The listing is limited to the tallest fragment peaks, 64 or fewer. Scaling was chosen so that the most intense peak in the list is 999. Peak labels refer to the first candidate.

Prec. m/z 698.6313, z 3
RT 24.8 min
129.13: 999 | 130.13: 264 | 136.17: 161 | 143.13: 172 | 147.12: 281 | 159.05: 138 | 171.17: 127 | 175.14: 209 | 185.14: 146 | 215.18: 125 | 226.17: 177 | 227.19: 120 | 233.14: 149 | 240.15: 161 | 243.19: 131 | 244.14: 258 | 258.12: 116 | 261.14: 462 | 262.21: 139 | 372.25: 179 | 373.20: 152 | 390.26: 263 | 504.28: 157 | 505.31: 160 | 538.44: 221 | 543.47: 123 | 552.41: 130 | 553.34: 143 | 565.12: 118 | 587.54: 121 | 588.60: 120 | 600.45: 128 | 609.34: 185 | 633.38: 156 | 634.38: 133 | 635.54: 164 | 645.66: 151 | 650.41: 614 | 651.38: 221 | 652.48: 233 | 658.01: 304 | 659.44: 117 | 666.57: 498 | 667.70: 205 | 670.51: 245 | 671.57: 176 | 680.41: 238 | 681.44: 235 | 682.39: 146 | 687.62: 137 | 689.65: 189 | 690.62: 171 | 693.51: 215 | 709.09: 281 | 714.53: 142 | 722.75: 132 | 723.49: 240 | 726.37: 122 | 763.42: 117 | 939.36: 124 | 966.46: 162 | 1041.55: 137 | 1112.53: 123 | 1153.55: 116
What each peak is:
147.12: y1+ +K
261.14: y2+ +N
390.26: y3+ +E
553.34: y4+ +Y
650.41: y5+ +P
763.42: y6+ +I
565.12: y9++ +HNN
658.01: y10++ +W
258.12: b2+ +KE
966.46: b7+
552.41: b8++ +H
609.34: b9++ +N
666.57: b10++ +N
722.75: b11++ +I
129.13: y1-H2O+
243.19: y2-H2O+
244.14: y2-NH3+
372.25: y3-H2O+
240.15: b2-H2O+
600.45: b9-H2O++
136.17: Y immonium
159.05: W immonium
651.38: y5+ M+1
Hits:
#1 KEDC[Carbamidomethyl]SC[Carbamidomethyl]WHNNIPYENK 0.99
Modified residues: carbamidomethylation on C4 and carbamidomethylation on C6
Molecular formula: C88H128N26O30S2
Monoisotopic mass: 2092.8731 Da
Share of listed intensity explained: 46%
Precursor neutral mass: 2092.872 Da

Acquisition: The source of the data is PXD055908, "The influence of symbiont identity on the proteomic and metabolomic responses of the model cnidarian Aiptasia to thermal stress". The sample derives from Exaiptasia diaphana. Sample details: material: host tissue fraction (symbionts removed). The proteins were cleaved with trypsin. Note that the data were acquired on Orbitrap Fusion Lumos with HCD fragmentation. Low-resolution MS/MS; allow 0.5 m/z on fragment masses.